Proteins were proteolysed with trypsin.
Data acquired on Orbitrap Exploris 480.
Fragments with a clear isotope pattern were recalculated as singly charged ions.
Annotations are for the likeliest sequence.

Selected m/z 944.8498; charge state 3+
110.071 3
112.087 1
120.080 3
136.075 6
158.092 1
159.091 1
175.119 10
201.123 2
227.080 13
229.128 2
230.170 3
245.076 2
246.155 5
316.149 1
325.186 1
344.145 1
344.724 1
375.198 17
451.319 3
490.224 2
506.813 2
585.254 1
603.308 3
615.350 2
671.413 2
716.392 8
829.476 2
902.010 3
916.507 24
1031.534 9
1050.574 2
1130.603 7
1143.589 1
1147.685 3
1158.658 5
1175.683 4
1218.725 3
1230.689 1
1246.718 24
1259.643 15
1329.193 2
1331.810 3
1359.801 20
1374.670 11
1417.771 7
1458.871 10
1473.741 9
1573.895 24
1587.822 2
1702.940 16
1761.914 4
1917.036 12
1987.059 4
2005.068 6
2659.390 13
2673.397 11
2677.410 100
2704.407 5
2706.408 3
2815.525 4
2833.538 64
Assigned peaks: 1573.895 = b(11); 1246.718 = b(8); 916.507 = y(8); 1359.801 = b(9); 375.198 = y(3); 1702.940 = b(12); 1259.643 = y(11); 1917.036 = b(14); 1374.670 = y(12); 1458.871 = b(10); 175.119 = y(1); 1473.741 = y(13); 1031.534 = y(9); 716.392 = y(6); 1130.603 = y(10); 136.075 = imm(Y); 246.155 = y(2); 1158.658 = b(7)-NH3; 1175.683 = b(7); 1218.725 = a(8); 603.308 = y(5); 1331.810 = a(9); 1147.685 = a(7); 506.813 = b(6)^2; 490.224 = y(4); 615.350 = b(8)-NH3^2; 671.413 = b(3)-NH3; 245.076 = int DE; 1050.574 = b(16)-NH3^2; 229.128 = y(2)-NH3; 829.476 = y(7); 201.123 = int SI; 325.186 = int PLN; 344.724 = b(3)^2; 316.149 = int DSI; 158.092 = y(1)-NH3; 112.087 = imm(R-NH3); 344.145 = int VDE
Ranking:
* [TMTpro]-VQRPLNYAIVDEVDSILIDEAR, probability 99%
Mods: a TMTpro tag on the N-terminus
Formula: C119[13C]7H207N31[15N]2O40
Calculated monoisotopic mass: 2831.5354 Da
Share of listed intensity explained: 51%
Cleavages seen: 17 of 21
Residues the ladder does not order: V1-R3, P4-N6